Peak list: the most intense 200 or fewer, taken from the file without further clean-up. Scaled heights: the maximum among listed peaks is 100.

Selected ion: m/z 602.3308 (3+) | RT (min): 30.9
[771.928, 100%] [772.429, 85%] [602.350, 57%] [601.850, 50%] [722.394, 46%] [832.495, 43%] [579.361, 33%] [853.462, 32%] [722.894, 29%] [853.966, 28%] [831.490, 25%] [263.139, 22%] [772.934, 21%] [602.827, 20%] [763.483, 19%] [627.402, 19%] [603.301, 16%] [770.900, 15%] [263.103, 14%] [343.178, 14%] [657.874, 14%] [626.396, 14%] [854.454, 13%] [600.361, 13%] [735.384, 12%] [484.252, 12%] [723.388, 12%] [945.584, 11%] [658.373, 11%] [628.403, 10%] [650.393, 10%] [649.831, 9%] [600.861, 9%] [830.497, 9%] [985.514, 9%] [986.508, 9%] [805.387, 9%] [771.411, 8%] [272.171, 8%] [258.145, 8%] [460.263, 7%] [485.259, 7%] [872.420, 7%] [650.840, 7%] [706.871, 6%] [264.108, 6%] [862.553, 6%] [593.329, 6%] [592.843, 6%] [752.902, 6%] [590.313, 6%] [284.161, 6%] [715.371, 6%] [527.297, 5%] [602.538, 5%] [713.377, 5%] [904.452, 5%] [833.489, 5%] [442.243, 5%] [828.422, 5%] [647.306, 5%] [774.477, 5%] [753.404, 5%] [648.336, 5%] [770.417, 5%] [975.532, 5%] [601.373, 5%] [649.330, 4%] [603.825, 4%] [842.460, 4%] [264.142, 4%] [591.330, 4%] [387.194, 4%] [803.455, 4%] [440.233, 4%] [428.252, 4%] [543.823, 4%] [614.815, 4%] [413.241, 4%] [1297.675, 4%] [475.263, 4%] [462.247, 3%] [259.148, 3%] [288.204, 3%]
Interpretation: VYVEDLTVVVLDRER
Certainty: 0.99
Modified residues: none | Elemental formula: C80H133N21O26 | Precursor mass error: -1.4 ppm | Intensity explained: 39% | Bond coverage: 7 of 14 | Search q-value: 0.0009 | Observed mass: 1803.971 Da | Residues whose order the peaks leave open: T7-D12, R13-R15
Annotation: 771.93 [y13++], 772.43 [y13++ 13C], 722.39 [y12++], 853.46 [y14++], 722.89 [y12++ 13C], 853.97 [y14++ 13C], 263.14 [b2], 772.93 [y13++ 13C2], 657.87 [y11++], 600.36 [y10++], 658.37 [y11++ 13C], 600.86 [y10++ 13C], 460.26 [y3], 770.42 [y6-NH3], 264.14 [b2 13C], 543.82 [y9++]

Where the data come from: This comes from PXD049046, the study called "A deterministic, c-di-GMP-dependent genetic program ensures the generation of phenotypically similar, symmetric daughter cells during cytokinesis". In terms of species, the sample is from Myxococcus xanthus. Proteins were digested with trypsin. MS instrument: Orbitrap Exploris 480 | fragmentation: HCD.